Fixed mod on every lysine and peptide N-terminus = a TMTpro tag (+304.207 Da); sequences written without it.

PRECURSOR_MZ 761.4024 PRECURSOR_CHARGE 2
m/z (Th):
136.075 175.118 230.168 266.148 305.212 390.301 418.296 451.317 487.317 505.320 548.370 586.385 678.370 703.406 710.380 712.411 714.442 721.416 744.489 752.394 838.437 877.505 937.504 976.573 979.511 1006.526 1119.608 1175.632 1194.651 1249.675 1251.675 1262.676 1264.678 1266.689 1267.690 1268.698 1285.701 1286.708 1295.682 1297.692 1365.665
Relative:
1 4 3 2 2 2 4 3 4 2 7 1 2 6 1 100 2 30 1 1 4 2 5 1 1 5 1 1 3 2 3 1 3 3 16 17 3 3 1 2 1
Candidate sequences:
1. LS[+79.9663]VGAYVSSVR (99%)
Mods: phosphorylation on S2; Chemical formula: C58[13C]7H110N15[15N]2O22P; Mass error: -1.4 ppm; Matched intensity: 54%; Cleavages seen: 5 of 10; Precursor neutral mass: 1520.790 Da; Order not shown by the fragments: G4-A5, Y6-V10
Peak identities: y1 +R (175.12) | y6 (710.38) | y8 +GA (838.44) | y9 +V (937.50) | b1 +L (418.30) | y10-H3PO4 (1006.53) | b2-H3PO4 (487.32) | b3-H3PO4 (586.39) | b5-H3PO4 (714.44) | b6-H3PO4 (877.51) | b7-H3PO4 (976.57) | a1 (390.30) | prec-H3PO4++ (712.41) | prec-H2O++ (752.39) | immonium Y (136.08) | cleaved tag (305.21)

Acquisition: TMT-labelled peptides enriched for phosphopeptides (pS/pT/pY), fractionated, analysed by LC-MS with a 180 min gradient. Digested with trypsin. Note that fragmentation was by HCD.